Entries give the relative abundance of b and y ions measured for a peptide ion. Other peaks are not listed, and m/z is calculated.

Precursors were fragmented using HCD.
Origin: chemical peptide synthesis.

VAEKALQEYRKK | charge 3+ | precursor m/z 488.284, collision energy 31
[
147.113: 42 <y1+>
171.113: 194 <b2+>
297.690: 55 <y4++>
300.155: 28 <b3+>
426.240: 42 <y6++>
431.309: 28 <y3+>
482.782: 28 <y7++>
499.287: 14 <b5+>
518.301: 153 <y8++>
582.348: 278 <y9++>
594.372: 83 <y4+>
594.822: 14 <b10++>
612.372: 28 <b6+>
646.870: 666 <y10++>
658.870: 69 <b11++>
682.388: 999 <y11++>
723.415: 125 <y5+>
851.473: 69 <y6+>
964.557: 55 <y7+>
1035.595: 55 <y8+>
]

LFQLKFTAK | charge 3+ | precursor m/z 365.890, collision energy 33
[
147.113: 839 <y1+>
218.150: 500 <y2+>
261.160: 100 <b2+>
297.684: 70 <y5++>
319.198: 679 <y3+>
354.226: 50 <y6++>
389.218: 160 <b3+>
418.255: 60 <y7++>
466.266: 949 <y4+>
491.790: 180 <y8++>
594.361: 669 <y5+>
707.445: 999 <y6+>
835.504: 120 <y7+>
]

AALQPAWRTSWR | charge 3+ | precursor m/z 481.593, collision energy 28
[
143.081: 60 <b2+>
175.119: 20 <y1+>
256.166: 50 <b3+>
446.233: 20 <y6++>
481.277: 40 <b5+>
481.751: 30 <y7++>
530.278: 999 <y8++>
594.307: 360 <y9++>
650.849: 500 <y10++>
686.368: 110 <y11++>
]

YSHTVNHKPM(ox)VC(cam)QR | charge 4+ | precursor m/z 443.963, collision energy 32
[
175.119: 162 <y1+>
232.108: 37 <y3++>
251.103: 100 <b2+>
303.178: 262 <y2+>
357.844: 137 <y8+++>
388.162: 112 <b3+>
395.859: 62 <y9+++>
403.686: 575 <y6++>
428.882: 25 <y10+++>
462.564: 87 <y11+++>
463.208: 749 <y3+>
467.733: 362 <y7++>
484.241: 62 <b8++>
489.209: 100 <b4+>
508.250: 187 <y12+++>
536.263: 200 <y8++>
537.261: 487 <y13+++>
562.277: 337 <y4+>
588.278: 50 <b5+>
593.284: 212 <y9++>
642.819: 175 <y10++>
693.342: 400 <y11++>
702.321: 50 <b6+>
709.312: 112 <y5+>
806.365: 999 <y6+>
934.460: 112 <y7+>
]

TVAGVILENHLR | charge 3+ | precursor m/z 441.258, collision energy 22
[
175.119: 20 <y1+>
201.123: 200 <b2+>
272.160: 20 <b3+>
288.203: 10 <y2+>
391.219: 30 <y6++>
425.262: 10 <y3+>
447.761: 110 <y7++>
497.296: 40 <y8++>
525.806: 140 <y9++>
539.305: 30 <y4+>
561.325: 999 <y10++>
610.859: 30 <y11++>
668.347: 70 <y5+>
781.432: 80 <y6+>
894.516: 30 <y7+>
]

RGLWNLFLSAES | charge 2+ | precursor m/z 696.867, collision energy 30
[
106.050: 116 <y1+>
235.092: 284 <y2+>
306.130: 116 <y3+>
327.214: 42 <b3+>
370.714: 379 <b6++>
393.162: 147 <y4+>
444.248: 410 <b7++>
500.790: 168 <b8++>
506.246: 42 <y5+>
513.293: 95 <b4+>
544.306: 168 <b9++>
579.825: 21 <b10++>
627.336: 294 <b5+>
644.346: 21 <b11++>
653.314: 21 <y6+>
740.420: 999 <b6+>
887.489: 936 <b7+>
1000.573: 673 <b8+>
1087.605: 326 <b9+>
1158.642: 400 <b10+>
1287.684: 32 <b11+>
]

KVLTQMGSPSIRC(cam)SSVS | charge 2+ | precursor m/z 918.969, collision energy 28
[
228.171: 140 <b2+>
341.255: 210 <b3+>
442.302: 100 <b4+>
570.361: 210 <b5+>
695.314: 180 <y6+>
701.401: 240 <b6+>
758.423: 110 <b7+>
773.397: 150 <b14++>
805.387: 90 <y15++>
808.398: 110 <y7+>
816.913: 300 <b15++>
845.455: 300 <b8+>
866.448: 869 <b16++>
895.430: 110 <y8+>
992.483: 999 <y9+>
1079.515: 240 <y10+>
1136.536: 879 <y11+>
1267.577: 509 <y12+>
1395.635: 240 <y13+>
1496.683: 320 <y14+>
]

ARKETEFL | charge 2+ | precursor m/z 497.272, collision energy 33
[
132.102: 280 <y1+>
228.146: 70 <b2+>
279.170: 440 <y2+>
293.669: 50 <b5++>
356.240: 80 <b3+>
358.190: 230 <b6++>
431.725: 330 <b7++>
485.283: 160 <b4+>
586.331: 140 <b5+>
715.373: 999 <b6+>
862.442: 250 <b7+>
]

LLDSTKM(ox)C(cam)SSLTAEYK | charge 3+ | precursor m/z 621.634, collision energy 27
[
147.113: 64 <y1+>
227.175: 234 <b2+>
310.176: 106 <y2+>
342.202: 42 <b3+>
439.219: 21 <y3+>
510.256: 42 <y4+>
611.304: 106 <y5+>
667.310: 64 <y11++>
717.834: 64 <y12++>
724.388: 42 <y6+>
761.350: 170 <y13++>
811.420: 85 <y7+>
818.863: 999 <y14++>
875.405: 255 <y15++>
898.452: 42 <y8+>
1058.482: 42 <y9+>
1205.518: 42 <y10+>
]